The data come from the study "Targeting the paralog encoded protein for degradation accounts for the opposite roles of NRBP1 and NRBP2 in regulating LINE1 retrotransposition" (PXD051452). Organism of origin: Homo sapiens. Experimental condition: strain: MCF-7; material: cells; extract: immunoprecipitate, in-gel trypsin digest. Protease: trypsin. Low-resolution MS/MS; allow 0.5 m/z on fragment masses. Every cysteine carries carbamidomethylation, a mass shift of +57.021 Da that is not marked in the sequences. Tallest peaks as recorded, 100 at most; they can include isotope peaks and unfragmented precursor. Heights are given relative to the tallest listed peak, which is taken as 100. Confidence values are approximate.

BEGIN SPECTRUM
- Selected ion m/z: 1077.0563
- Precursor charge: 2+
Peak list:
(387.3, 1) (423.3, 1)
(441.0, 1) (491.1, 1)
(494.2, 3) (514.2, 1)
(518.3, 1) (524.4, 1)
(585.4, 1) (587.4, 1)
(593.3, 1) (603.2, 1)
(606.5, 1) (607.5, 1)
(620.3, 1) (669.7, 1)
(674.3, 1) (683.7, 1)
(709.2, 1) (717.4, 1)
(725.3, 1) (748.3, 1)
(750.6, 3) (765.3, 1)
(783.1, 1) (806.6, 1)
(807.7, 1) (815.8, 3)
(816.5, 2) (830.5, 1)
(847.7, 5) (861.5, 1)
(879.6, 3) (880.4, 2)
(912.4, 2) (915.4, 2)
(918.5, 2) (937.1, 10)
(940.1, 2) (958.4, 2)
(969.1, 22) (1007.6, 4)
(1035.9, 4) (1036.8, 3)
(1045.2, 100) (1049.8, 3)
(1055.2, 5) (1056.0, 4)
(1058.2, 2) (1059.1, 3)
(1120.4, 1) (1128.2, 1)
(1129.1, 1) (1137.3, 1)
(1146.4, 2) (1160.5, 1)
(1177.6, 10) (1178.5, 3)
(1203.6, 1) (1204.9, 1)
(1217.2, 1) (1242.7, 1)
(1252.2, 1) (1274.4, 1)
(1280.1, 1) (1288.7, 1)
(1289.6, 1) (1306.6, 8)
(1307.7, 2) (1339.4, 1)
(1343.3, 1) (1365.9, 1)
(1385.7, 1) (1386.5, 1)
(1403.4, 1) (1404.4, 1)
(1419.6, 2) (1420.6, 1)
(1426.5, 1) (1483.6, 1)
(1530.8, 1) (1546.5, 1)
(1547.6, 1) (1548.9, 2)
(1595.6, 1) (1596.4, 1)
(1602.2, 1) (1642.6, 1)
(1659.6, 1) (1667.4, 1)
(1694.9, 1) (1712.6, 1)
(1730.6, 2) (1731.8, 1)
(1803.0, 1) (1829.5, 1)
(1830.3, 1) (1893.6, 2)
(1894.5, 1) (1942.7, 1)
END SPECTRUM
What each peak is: {"969.1": "y16²⁺", "1177.6": "y10", "1306.6": "y11", "847.7": "y14²⁺", "1007.6": "y8", "879.6": "y7", "750.6": "y6", "1178.5": "y10 M+1", "494.2": "y4", "1419.6": "y12", "1307.7": "y11 M+1", "880.4": "y7 M+1", "1420.6": "y12 M+1"}
Top hit: TDLEM(ox)QIEGLKEE(me)LAYLK, medium; else TDLEM(ox)QIEGLKE(me)ELAYLK, very low
Positional isomers that this scan does not fully resolve.
Species: Homo sapiens
Observed mass: 2152.098 Da